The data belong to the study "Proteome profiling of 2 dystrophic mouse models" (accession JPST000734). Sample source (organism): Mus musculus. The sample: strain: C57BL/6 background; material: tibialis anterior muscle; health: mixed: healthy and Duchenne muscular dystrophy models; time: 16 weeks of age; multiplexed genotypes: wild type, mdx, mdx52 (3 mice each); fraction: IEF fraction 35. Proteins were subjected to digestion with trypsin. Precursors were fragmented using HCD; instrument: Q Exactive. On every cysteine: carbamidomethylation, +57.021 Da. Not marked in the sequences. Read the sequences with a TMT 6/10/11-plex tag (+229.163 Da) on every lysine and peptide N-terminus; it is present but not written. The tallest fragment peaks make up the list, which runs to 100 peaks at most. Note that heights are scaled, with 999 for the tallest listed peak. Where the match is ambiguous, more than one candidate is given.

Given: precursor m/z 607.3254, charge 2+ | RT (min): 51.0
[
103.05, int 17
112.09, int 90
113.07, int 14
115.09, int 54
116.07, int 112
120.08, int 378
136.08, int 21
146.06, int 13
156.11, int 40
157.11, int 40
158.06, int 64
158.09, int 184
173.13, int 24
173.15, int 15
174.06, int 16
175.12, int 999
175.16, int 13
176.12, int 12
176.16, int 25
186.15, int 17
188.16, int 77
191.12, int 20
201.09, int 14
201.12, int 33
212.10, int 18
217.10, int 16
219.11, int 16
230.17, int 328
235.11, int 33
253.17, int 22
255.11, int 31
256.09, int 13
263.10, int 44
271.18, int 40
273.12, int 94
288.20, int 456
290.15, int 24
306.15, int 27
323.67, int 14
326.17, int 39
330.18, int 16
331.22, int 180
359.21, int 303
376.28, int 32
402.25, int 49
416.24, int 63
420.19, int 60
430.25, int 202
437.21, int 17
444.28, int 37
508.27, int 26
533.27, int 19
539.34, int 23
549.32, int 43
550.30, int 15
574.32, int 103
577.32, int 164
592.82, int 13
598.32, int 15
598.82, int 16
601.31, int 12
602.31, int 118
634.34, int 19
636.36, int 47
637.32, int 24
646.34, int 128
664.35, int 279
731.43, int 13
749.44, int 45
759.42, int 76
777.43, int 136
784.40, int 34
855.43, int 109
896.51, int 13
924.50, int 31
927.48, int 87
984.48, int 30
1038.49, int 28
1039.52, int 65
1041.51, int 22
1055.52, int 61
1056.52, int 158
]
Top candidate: EAFSLFDR
Posterior probability: 0.99
Mods: only the fixed ones
Elemental formula: C53[13C]4H85N12[15N]O16
Calculated monoisotopic mass: 1212.6342 Da
Precursor mass error: +1.7 ppm
Explained intensity: 69%
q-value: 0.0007
Protein: Myosin light chain 4 (Myl4, P09541)
Species: Mus musculus
Observed mass: 1212.636 Da
Ion assignments: 112.09 [R-NH3 immonium], 120.08 [F immonium], 157.11 [y1-H2O], 158.09 [y1-NH3], 173.13 [internal-SL-CO], 175.12 [y1], 191.12 [internal-AF-CO], 201.12 [internal-SL], 217.10 [internal-FS-H2O], 219.11 [internal-AF], 230.17 [cleaved tag], 235.11 [internal-FS], 263.10 [internal-FD], 273.12 [y2-NH3], 290.15 [y2], 306.15 [internal-AFS], 331.22 [a1], 359.21 [b1], 402.25 [a2], 420.19 [y3-NH3], 430.25 [b2], 437.21 [y3], 533.27 [y4-NH3], 549.32 [a3], 550.30 [y4], 577.32 [b3], 598.32 [prec-H2O 2+], 598.82 [prec-H2O 2+ iso1], 636.36 [a4], 637.32 [y5], 646.34 [b4-H2O], 664.35 [b4], 749.44 [a5], 759.42 [b5-H2O], 777.43 [b5], 784.40 [y6], 855.43 [y7], 896.51 [a6], 924.50 [b6], 1039.52 [b7]